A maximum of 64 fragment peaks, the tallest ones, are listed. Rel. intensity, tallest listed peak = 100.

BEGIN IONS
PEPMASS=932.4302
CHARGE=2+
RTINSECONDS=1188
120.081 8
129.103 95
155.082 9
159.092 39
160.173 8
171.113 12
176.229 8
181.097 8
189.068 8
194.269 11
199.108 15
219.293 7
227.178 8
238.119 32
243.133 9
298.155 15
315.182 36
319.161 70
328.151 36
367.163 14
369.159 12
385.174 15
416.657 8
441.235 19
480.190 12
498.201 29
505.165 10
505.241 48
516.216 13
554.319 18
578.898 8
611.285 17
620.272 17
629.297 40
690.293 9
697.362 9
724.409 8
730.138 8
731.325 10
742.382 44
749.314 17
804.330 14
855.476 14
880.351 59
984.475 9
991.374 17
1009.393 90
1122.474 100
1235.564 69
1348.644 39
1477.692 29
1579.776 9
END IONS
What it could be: {"MGPTELLIEMEDWKGD": "very high"}
Mods: none
Molecular formula: C81H126N18O28S2
Precursor mass error: +1.5 ppm
Share of listed intensity explained: 74%
Source protein: Fibrinogen beta chain (FGB, P02675)
Position in protein: 335-350
Fragment ions: 1122.474 is y9, 1009.393 is y8, 319.161 is y3, 1235.564 is y10, 880.351 is y7, 505.241 is y4, 742.382 is b7, 629.297 is b6, 1348.644 is y11, 159.092 is imm. W, 328.151 is int. PTE, 315.182 is int. WK, 498.201 is b5-H2O, 1477.692 is y12, 441.235 is int. PTEL, 554.319 is int. PTELL, 991.374 is y8-H2O, 620.272 is y5, 749.314 is y6, 611.285 is b6-H2O, 385.174 is int. GPTE, 199.108 is int. PT, 516.216 is b5, 369.159 is b4-H2O, 171.113 is int. PT-CO, 243.133 is int. EL, 155.082 is int. GP, 189.068 is b2, 181.097 is int. PT-H2O, 227.178 is int. LL

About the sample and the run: Sample from Homo sapiens. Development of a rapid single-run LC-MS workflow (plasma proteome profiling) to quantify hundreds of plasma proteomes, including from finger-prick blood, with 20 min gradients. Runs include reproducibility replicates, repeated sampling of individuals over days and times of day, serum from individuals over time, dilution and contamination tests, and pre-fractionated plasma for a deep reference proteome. Fragmented using HCD.